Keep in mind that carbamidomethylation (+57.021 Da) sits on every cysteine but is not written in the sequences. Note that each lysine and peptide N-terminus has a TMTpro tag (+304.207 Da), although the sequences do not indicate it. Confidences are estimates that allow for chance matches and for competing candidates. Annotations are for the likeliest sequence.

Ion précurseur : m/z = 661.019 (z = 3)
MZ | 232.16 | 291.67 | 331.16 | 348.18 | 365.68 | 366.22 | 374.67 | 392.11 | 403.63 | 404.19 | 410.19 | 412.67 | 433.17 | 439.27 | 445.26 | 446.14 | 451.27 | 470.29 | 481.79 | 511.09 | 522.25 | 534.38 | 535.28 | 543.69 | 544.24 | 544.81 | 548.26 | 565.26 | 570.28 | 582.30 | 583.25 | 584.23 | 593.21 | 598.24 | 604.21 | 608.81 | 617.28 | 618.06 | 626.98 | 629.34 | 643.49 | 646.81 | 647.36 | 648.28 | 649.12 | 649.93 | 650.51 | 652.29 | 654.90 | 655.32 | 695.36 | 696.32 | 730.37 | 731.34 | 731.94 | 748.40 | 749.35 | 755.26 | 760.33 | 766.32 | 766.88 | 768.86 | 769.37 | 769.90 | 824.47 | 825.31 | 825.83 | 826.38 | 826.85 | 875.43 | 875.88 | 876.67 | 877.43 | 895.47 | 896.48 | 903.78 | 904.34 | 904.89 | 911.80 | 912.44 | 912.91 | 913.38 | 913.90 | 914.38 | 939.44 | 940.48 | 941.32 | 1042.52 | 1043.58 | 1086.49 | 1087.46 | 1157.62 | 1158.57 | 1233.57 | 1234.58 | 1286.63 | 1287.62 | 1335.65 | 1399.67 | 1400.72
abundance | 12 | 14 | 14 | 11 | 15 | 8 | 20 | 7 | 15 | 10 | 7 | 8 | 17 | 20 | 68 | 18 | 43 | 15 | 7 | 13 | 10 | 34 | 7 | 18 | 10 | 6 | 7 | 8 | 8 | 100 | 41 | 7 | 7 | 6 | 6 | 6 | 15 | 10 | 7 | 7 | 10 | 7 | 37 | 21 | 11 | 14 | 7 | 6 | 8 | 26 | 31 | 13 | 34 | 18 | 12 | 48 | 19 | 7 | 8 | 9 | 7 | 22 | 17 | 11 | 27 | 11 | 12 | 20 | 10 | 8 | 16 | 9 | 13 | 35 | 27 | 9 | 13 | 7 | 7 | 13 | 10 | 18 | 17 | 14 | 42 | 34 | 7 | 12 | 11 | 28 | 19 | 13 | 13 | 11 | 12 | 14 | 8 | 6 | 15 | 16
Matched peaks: y2 = 232.16; y3 = 331.16; y4 = 445.26; y5 = 582.30; y5^2+ = 291.67; y6 = 695.36; y6^2+ = 348.18; y7 = 824.47; y7^2+ = 412.67; y8 = 939.44; y8^2+ = 470.29; y9 = 1086.49; y9^2+ = 543.69; y10 = 1233.57; y10^2+ = 617.28; b1 = 433.17; b2 = 534.38; b3 = 647.36; b4 = 748.40; b5 = 895.47; b6 = 1042.52; b7 = 1157.62; b8 = 1286.63; b9 = 1399.67; b10^2+ = 768.86; b11^2+ = 826.38; b12^2+ = 875.43; y5-17 = 565.26; b3-18 = 629.34; b4-18 = 730.37; b5-18 = 877.43; b7-18^2+ = 570.28; prec-18^3+ = 655.32; y4 M+1 = 446.14; b2 M+1 = 535.28; y5 M+1 = 583.25; y6 M+1 = 696.32; b4-18 M+1 = 731.34; b4 M+1 = 749.35; y7 M+1 = 825.31; y9 M+1 = 1087.46; b8 M+1 = 1287.62
Candidates, best first:
* QTLTFFDELHNVGR (0.99)
Matched intensity: 58%
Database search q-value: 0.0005
From protein: Protein MIS12 homolog (MIS12, Q9H081)
Species: Homo sapiens
Precursor neutral mass: 1980.035 Da
Order not fixed by the main ion series: G13-R14

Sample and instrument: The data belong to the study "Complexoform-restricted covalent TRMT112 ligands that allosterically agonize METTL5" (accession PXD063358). The specimen is from Homo sapiens. Recorded for this sample: strain: Ramos; material: cells; extract: streptavidin enrichment of probe-labelled proteins (protein-directed ABPP); method: TMT multiplex, MS3, Orbitrap; multiplexed conditions: DMSO or competitors FWG-1A, FWG-1B, FWG-2A, FWG-2B (50 µM, 3 h) followed by alkyne probes FWG-3A, FWG-3B, FWG-4A, FWG-4B (10 µM, 1 h); fraction: 08. Digestion: trypsin. Spectra were acquired by CID fragmentation. Fragment masses are of low resolution, good to about 0.5 m/z.